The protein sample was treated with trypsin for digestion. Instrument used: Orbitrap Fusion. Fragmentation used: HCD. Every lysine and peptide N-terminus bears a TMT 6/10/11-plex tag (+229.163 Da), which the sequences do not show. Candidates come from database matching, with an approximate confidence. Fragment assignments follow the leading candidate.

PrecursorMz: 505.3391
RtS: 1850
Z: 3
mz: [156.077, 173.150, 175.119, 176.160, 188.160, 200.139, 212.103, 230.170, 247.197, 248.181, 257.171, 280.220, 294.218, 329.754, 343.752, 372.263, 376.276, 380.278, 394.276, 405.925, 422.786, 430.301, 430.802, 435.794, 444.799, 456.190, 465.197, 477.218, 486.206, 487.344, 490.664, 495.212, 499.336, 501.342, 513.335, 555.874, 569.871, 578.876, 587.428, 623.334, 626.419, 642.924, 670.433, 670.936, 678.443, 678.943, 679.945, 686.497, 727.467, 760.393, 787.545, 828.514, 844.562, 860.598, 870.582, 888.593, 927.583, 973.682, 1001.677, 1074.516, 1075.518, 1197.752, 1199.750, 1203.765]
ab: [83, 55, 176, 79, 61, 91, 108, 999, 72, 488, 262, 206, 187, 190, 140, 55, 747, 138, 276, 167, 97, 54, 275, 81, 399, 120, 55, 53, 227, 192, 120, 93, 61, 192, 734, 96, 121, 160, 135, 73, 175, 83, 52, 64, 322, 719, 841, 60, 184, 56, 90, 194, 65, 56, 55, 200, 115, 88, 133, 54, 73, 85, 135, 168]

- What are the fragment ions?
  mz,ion
376.276,y1
513.335,y2
257.171,y2++
626.419,y3
727.467,y4
828.514,y5
927.583,y6
587.428,b1
294.218,b1++
686.497,b2
343.752,b2++
787.545,b3
394.276,b3++
888.593,b4
444.799,b4++
1001.677,b5
501.342,b5++
569.871,b6++
870.582,b4-H2O
435.794,b4-H2O++
860.598,a4
973.682,a5
499.336,p-H2O+++
230.170,intact tag

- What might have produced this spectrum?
  KVTTIHK
How sure: 99%
Alternative assignments: none found

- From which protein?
  Isocitrate dehydrogenase (NAD(+)) 3 non-catalytic subunit gamma, isoform A (Idh3g, Q8MT18), residues 218 to 224.

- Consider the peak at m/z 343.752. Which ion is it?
  The peak at m/z 343.752 comes from b2++, that is, the first 2 residues (KV), charge 2+.

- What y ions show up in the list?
  y1, y2, y3, y4, y5 and y6.